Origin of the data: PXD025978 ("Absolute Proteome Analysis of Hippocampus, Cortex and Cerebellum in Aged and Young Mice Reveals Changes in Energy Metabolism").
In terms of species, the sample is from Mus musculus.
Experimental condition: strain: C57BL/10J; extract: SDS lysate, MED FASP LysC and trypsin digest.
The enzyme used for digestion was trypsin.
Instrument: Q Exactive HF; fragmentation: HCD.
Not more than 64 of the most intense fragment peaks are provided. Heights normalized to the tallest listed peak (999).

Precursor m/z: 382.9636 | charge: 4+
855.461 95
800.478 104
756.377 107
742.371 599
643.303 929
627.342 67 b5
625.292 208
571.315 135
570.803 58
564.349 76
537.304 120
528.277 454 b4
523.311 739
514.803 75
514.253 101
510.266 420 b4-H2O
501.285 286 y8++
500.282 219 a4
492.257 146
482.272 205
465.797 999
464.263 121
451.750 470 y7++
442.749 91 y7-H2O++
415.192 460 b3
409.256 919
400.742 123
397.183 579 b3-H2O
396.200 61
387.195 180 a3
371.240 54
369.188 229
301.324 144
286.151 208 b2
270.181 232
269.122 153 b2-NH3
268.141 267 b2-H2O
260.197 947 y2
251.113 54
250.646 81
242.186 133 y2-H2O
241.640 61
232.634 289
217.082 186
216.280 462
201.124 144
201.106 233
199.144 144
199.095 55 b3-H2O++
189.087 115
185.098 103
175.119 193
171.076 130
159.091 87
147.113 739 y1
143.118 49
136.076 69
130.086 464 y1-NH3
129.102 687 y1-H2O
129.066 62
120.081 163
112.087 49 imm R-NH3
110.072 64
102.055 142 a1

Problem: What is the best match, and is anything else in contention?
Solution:
1) ERELVERLEDLK	99%

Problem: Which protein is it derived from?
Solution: Calcium uniporter protein, mitochondrial (Mcu, Q3UMR5), residues 199 to 210.

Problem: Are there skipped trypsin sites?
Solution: 2, located after R2 and R7.

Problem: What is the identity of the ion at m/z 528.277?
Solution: m/z: 528.277 | Ion: b4 | Description: the first 4 residues (EREL), charge 1+